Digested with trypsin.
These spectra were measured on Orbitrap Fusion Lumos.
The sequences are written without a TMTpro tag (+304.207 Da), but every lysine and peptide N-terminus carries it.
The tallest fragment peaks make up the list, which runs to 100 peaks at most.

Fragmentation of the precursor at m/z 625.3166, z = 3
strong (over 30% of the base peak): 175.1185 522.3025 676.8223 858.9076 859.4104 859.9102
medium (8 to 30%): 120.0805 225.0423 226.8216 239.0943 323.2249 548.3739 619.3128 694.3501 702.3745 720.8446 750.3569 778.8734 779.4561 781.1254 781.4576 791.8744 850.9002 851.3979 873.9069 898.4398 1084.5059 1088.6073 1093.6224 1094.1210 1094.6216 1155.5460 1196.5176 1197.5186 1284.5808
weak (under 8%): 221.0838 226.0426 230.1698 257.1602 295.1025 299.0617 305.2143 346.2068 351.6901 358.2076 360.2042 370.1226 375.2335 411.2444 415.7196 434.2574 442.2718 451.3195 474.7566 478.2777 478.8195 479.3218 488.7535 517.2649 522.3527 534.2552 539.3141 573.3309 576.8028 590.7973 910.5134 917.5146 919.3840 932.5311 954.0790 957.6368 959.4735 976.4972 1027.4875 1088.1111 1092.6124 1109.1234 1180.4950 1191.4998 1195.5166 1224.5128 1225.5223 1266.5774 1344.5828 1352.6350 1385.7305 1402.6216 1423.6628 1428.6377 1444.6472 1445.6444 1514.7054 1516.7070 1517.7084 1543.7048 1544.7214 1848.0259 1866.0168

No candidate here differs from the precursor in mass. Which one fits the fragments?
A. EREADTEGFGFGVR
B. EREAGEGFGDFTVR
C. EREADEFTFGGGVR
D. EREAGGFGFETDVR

B: EREAGEGFGDFTVR. b and y ions matched to peaks: 9 for A, 20 for B, 8 for C and 9 for D.

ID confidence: 0.99
Explained peaks: 676.82 (b10++), 522.30 (y4), 175.12 (y1), 898.44 (y8), 694.35 (y6), 702.37 (b3-NH3), 750.36 (b11++), 120.08 (immonium F), 619.31 (b9++), 1084.51 (y10), 1155.55 (y11), 1284.58 (y12), 720.84 (y13++), 791.87 (b12-H2O++), 488.75 (b6++), 257.16 (y2-NH3), 517.26 (b7++), 375.23 (y3), 573.33 (b2-NH3), 1027.49 (y9), 434.26 (b1), 358.21 (y3-NH3), 590.80 (b8++), 360.20 (b3++), 305.21 (tag ion), 351.69 (b3-NH3++), 1266.58 (y12-H2O), 959.47 (b6-NH3), 415.72 (b5-NH3++), 1352.64 (b10), 976.50 (b6), 1423.66 (y13-NH3)